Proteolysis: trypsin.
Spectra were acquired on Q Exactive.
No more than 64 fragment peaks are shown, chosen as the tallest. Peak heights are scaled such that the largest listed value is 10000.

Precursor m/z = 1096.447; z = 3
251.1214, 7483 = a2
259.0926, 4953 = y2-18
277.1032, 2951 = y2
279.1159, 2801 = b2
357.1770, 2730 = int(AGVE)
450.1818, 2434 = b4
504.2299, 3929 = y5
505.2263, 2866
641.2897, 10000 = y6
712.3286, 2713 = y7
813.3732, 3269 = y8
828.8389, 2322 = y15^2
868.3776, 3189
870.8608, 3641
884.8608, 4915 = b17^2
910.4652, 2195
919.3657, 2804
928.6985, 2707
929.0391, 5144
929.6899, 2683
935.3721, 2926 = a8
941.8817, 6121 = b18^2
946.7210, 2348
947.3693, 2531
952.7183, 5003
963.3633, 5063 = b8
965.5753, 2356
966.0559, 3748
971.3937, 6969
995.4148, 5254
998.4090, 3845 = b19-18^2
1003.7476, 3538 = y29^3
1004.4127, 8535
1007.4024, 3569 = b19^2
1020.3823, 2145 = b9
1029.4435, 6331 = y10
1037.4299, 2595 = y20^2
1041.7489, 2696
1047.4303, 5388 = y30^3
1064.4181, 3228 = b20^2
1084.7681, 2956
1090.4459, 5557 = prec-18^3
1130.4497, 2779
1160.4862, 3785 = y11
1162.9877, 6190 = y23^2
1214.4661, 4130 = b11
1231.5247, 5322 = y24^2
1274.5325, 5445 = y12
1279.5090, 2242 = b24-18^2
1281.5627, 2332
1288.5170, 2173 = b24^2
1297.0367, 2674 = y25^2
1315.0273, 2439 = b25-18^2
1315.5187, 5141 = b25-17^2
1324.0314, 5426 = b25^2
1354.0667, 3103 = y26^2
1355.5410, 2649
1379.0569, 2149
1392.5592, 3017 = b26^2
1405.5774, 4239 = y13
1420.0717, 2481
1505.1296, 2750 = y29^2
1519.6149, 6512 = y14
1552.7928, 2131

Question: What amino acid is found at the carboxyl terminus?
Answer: Glutamate, written E.

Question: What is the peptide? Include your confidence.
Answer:
- FMGNMNMHGGHGTTTGHNMNMSETAHAGVEE [high, 99%]